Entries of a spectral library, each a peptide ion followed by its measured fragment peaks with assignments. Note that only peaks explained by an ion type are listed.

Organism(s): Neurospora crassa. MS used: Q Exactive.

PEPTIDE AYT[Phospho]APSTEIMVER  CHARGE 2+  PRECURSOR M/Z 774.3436
136.076;42.31% [immonium Y] 175.119;44.56% [y1] 201.124;15.16% [VE-CO internal] 207.113;53.12% [a2]
229.118;21.01% [VE internal] 235.108;18.87% [b2] 318.145;100.00% [b3-H3PO4] 389.182;16.26% [b4-H3PO4]
647.354;16.38% [y5] 877.439;10.04% [y7] 964.478;21.62% [y8] 1061.530;95.61% [y9]
1215.603;13.33% [y11-H3PO4]
Confidence: very strong, 99%